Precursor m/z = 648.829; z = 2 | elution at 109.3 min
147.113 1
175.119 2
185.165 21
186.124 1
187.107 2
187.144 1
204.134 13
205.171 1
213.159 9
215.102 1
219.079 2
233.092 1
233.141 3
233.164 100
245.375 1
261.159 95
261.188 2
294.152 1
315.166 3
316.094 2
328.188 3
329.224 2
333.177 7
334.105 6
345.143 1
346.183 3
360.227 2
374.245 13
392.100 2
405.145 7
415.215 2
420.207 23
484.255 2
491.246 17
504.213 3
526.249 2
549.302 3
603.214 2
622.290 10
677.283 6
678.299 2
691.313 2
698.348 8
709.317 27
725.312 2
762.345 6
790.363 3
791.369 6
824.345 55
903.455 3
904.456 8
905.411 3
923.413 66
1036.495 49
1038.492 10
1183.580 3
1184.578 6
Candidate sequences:
1) LFIVDSMASEGK (firm, 99%)
Molecular formula: C57H93N13O19S
Share of listed intensity explained: 85%
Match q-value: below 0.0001
Species: Bdellovibrio bacteriovorus
Observed mass: 1295.643 Da
Peaks accounted for:
147.113	y1
185.165	int IV-CO
186.124	y2-H2O
187.107	y2-NH3
204.134	y2
213.159	int IV
215.102	int VD
219.079	int SM
233.164	a2
261.159	b2
315.166	y3-H2O
316.094	int DSM-H2O
328.188	int IVD
333.177	y3
334.105	int DSM
345.143	int ASEG
360.227	int FIV
374.245	b3
405.145	int DSMA
420.207	y4
491.246	y5
622.290	y6
691.313	y7-H2O
709.317	y7
824.345	y8
905.411	y9-H2O
923.413	y9
1036.495	y10
1183.580	y11
Apparently also in the isolation window: YSEPSFNNVIITDDNGR (3+, m/z 647.64): y1 175.119, y3 346.183, y6 677.283, y7 790.363, y8 903.455

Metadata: Conditions of this sample: organism: Bdellovibrio bacteriovorus; material: cells; extract: whole cell extract; method: Q Exactive, HCD, 120 min gradient. Proteolysis was carried out with trypsin. Spectra were acquired by HCD fragmentation.